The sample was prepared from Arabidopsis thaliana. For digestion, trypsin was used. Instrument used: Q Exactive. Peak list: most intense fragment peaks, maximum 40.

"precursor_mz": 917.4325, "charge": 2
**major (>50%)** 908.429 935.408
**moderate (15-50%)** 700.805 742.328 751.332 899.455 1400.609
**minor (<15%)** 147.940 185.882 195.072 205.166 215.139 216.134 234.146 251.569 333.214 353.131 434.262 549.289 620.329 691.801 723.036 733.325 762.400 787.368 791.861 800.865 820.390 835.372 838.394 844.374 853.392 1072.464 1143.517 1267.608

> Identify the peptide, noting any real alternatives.
ELEEYRN[Deamidated]HAAADTVSK (confidence 0.90); else ELEERYN[Deamidated]HAAADTVSK (confidence 0.05)
The order of two neighbouring residues is in doubt.

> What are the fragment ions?
234.15 y2; 333.21 y3; 434.26 y4; 549.29 y5; 620.33 y6; 762.40 y8; 899.46 y9; 820.39 b6; 935.41 b7; 1072.46 b8; 1143.52 b9; 1400.61 b12; 700.81 b12^2; 751.33 b13^2; 800.87 b14^2; 844.37 b15^2; 216.13 y2-18; 787.37 y14-18^2; 691.80 b12-18^2; 742.33 b13-18^2; 791.86 b14-18^2; 835.37 b15-18^2; 215.14 a2; 908.43 p-18^2

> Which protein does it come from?
Protein TPLATE (TPLATE, F4J8D3), residues 663 to 678; the same sequence is also encoded elsewhere (other genes: 1).

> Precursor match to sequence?
The m/z should be 917.4343 in theory, so the error is -2.0 ppm.